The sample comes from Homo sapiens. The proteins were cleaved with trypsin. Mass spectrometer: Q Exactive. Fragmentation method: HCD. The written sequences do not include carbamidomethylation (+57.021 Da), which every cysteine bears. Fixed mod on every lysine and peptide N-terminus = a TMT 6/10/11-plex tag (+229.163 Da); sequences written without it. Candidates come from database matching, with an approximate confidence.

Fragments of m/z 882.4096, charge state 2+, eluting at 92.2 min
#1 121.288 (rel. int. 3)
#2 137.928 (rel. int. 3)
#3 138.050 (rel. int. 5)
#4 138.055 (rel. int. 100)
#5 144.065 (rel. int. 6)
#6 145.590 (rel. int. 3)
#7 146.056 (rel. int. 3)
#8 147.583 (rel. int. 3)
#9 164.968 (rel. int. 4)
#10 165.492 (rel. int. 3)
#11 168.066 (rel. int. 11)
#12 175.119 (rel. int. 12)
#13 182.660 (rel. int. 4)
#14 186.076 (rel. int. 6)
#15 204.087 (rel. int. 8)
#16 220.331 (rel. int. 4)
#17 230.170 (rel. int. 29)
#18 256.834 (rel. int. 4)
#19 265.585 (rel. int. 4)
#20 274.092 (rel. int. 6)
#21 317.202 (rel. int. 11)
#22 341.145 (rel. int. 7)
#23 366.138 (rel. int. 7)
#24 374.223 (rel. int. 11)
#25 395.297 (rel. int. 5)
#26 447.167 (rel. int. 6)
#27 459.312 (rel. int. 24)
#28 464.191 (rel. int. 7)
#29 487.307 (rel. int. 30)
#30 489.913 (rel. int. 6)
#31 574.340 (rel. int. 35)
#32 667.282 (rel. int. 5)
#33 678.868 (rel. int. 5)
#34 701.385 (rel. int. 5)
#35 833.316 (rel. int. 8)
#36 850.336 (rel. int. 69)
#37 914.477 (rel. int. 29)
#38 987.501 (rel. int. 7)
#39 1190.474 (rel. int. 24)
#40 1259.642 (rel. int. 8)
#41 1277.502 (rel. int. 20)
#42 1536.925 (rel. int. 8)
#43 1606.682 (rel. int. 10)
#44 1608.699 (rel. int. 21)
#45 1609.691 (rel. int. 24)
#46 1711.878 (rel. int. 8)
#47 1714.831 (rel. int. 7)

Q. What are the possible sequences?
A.
1. SGLSPQDQEECER (confidence 99%)

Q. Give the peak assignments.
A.
mz,ion
175.119,y1+
230.170,tag ion
317.202,b1+
341.145,internal PQD
374.223,b2+
447.167,y3-NH3+
459.312,a3+
464.191,y3+
487.307,b3+
574.340,b4+
833.316,y6-NH3+
850.336,y6+
914.477,b7+
1190.474,y9+
1277.502,y10+